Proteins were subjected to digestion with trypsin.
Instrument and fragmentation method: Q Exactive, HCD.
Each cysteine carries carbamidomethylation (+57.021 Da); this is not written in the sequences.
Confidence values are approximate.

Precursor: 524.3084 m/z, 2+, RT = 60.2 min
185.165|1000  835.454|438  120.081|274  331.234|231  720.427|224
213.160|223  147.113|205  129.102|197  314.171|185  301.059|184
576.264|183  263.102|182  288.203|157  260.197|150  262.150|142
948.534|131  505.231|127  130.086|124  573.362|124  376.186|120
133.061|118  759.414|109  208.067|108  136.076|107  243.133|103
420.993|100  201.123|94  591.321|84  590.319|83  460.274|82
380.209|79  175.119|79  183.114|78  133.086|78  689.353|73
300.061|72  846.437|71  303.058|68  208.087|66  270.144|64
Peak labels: 120.08 = F immonium; 129.10 = y1-H2O; 130.09 = y1-NH3; 147.11 = y1; 185.17 = a2; 213.16 = b2; 243.13 = int LE; 260.20 = y2; 263.10 = int DF; 314.17 = int LEA; 331.23 = y3; 376.19 = int LDF; 460.27 = y4; 505.23 = int DFLE; 573.36 = y5; 720.43 = y6; 835.45 = y7; 948.53 = y8
Sequences that fit: {"VLDFLEALK": "almost certain, 99%"}
Modified residues: none; Molecular formula: C50H82N10O14; Matched intensity: 65%; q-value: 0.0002; Neutral mass: 1046.602 Da; Order taken from the database: none